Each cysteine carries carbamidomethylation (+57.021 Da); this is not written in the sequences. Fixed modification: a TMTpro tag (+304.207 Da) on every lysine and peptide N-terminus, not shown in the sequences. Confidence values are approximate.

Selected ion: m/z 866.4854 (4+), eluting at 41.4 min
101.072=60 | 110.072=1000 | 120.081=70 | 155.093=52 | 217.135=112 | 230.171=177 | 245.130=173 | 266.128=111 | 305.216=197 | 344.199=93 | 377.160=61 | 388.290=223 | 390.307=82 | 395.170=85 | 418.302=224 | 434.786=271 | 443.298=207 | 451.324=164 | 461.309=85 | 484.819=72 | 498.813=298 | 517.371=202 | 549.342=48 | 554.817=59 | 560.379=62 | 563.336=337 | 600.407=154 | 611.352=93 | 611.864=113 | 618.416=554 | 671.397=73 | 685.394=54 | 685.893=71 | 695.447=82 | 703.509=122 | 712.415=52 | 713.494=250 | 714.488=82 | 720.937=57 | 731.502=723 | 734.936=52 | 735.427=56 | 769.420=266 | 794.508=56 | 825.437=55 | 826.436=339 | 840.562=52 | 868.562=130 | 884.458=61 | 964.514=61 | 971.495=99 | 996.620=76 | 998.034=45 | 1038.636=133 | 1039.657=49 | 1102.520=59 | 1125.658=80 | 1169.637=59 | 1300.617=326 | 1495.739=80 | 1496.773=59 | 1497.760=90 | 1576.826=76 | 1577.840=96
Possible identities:
1) IVTIHQEPFVYVKPTMSDGTCK (almost certain)
PTMs: only the fixed ones
Error: +7.3 ppm
Matched intensity: 77%
Protein: Glutamate receptor ionotropic, NMDA 1 (Grin1, P35438)
Species: Mus musculus
Precursor neutral mass: 3461.912 Da
Order not fixed by the main ion series: Y11-K13, P14-T15
Labelled peaks: 101.072 [immonium Q], 110.072 [immonium H], 120.081 [immonium F], 217.135 [internal PF-CO], 245.130 [internal PF], 266.128 [internal HQ], 305.216 [intact tag], 344.199 [internal PFV], 377.160 [internal HQE-H2O], 390.307 [a1], 395.170 [internal HQE], 418.302 [b1], 434.786 [b5(2+)], 451.324 [y1], 498.813 [b6(2+)], 517.371 [b2], 554.817 [b7-NH3(2+)], 563.336 [b7(2+)], 600.407 [b3-H2O], 611.352 [y2], 611.864 [b8(2+)], 618.416 [b3], 685.394 [b9(2+)], 685.893 [b9(2+) isotope], 695.447 [internal YVK], 703.509 [a4], 712.415 [y3], 713.494 [b4-H2O], 731.502 [b4], 734.936 [b10(2+)], 769.420 [y4], 840.562 [a5], 868.562 [b5], 884.458 [y5], 971.495 [y6], 996.620 [b6], 998.034 [y12(2+)], 1038.636 [internal PFVYVK], 1102.520 [y7], 1125.658 [b7], 1169.637 [y15(2+)], 1300.617 [y9]

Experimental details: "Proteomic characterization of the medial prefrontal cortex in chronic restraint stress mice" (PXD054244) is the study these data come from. Sampled organism(s): Mus musculus. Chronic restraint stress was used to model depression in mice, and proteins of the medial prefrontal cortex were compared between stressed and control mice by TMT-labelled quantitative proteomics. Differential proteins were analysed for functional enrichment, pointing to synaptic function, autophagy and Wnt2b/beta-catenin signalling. Experimental condition: material: medial prefrontal cortex. Digestion enzyme: trypsin. The instrument was Orbitrap Fusion Lumos.